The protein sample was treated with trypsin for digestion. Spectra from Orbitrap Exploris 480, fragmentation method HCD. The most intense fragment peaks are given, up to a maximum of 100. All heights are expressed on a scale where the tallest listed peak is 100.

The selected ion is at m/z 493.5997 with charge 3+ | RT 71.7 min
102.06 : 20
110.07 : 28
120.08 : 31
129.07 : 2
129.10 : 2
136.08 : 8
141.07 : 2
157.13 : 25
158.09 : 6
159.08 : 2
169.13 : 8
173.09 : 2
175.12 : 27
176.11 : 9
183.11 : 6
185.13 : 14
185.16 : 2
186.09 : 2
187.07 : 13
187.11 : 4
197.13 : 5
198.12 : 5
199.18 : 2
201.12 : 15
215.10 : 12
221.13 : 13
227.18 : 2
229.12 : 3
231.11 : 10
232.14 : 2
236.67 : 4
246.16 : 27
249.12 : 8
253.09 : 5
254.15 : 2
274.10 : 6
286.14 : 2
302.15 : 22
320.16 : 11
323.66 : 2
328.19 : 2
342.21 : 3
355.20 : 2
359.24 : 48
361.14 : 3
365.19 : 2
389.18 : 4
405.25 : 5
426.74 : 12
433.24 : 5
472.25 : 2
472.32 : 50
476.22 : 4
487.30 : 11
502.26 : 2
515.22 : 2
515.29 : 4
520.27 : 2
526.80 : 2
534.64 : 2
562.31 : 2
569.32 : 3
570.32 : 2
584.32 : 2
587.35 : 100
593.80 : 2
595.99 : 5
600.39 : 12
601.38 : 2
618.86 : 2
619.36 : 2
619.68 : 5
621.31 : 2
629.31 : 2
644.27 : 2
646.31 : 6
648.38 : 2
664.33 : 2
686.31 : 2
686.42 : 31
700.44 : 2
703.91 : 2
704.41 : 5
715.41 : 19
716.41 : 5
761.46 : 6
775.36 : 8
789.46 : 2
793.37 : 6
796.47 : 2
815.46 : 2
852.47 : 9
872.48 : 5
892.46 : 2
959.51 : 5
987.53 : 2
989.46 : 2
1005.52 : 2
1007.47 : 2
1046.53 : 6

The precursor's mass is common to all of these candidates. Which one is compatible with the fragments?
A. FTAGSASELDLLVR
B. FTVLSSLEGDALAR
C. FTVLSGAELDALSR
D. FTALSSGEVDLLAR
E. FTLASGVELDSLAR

D fits best. The number of matched b and y ions is 3 for A, 4 for B, 2 for C, 17 for D and 8 for E.

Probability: 99%
Annotation: 175.12: y1, 246.16: y2, 359.24: y3, 472.32: y4, 236.67: y4 2+, 587.35: y5, 686.42: y6, 815.46: y7, 872.48: y8, 959.51: y9, 249.12: b2, 320.16: b3, 433.24: b4, 520.27: b5, 664.33: b7, 793.37: b8, 1007.47: b10, 158.09: y1-NH3, 570.32: y5-NH3, 231.11: b2-H2O, 302.15: b3-H2O, 502.26: b5-H2O, 775.36: b8-H2O, 989.46: b10-H2O, 221.13: a2, 405.25: a4, 157.13: internal-AL-CO, 159.08: internal-GE-CO, 173.09: internal-TA, 183.11: internal-LS-H2O, 185.13: internal-AL, 187.07: internal-GE, 187.11: internal-VD-CO, 199.18: internal-LL-CO, 201.12: internal-LS, 215.10: internal-VD, 227.18: internal-LL, 274.10: internal-SGE, 328.19: internal-VDL, 361.14: internal-SSGE, 102.06: immonium E, 120.08: immonium F